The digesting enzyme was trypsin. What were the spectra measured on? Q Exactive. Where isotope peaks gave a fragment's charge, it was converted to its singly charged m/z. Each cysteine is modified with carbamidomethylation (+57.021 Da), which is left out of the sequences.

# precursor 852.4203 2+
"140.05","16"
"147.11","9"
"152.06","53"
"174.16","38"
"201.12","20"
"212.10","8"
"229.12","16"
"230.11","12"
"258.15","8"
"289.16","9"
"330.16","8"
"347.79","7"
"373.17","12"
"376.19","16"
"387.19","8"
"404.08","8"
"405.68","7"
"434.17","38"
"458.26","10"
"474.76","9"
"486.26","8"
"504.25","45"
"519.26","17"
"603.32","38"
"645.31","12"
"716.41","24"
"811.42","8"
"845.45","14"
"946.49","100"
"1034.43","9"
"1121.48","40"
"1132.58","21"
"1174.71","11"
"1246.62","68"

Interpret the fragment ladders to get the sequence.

Precursor at m/z 852.4203 and 2+, hence neutral mass 1702.826 Da.

The y ions, taken from the C-terminus, build up from water plus a proton (19.018):
y2 289.16: +270.14 = a gap (could be N + R, in either order)
y3 376.19: +87.03 = S
y4 504.25: +128.06 = Q
y5 603.32: +99.07 = V
y6 716.41: +113.09 = L/I
y7 845.45: +129.04 = E
y8 946.49: +101.04 = T
y9 1132.58: +186.09 = W
y10 1246.62: +114.04 = N
From the last y ion to the whole peptide (MH+): 457.21 = an open gap

b ladder, starting at 1.007 for a proton, read from the N-terminus:
b2 229.12: +228.11 = a gap (could be D + L/I, or E + V, or M + P, in either order)
b3 330.16: +101.04 = T

Between the cleavages of b 330.16 and y 1246.62, by the precursor mass: 128.06 = Q

What the steps support is [228.11 Da]TQNWTELVQS[270.14 Da]; they leave the rest open. I and L are not distinguished.

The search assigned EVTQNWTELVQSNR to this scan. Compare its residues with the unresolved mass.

EV accounts for the 228.11 gap (calc. 228.111).
NR accounts for the 270.14 gap (calc. 270.144).
The peptide's calculated mass is 1702.827 Da.

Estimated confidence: firm
Annotated peaks: 289.16 y(2) | 376.19 y(3) | 504.25 y(4) | 603.32 y(5) | 716.41 y(6) | 845.45 y(7) | 946.49 y(8) | 1132.58 y(9) | 1246.62 y(10) | 229.12 b(2) | 330.16 b(3) | 201.12 a(2) | 212.10 internal TQ-H2O | 230.11 internal TQ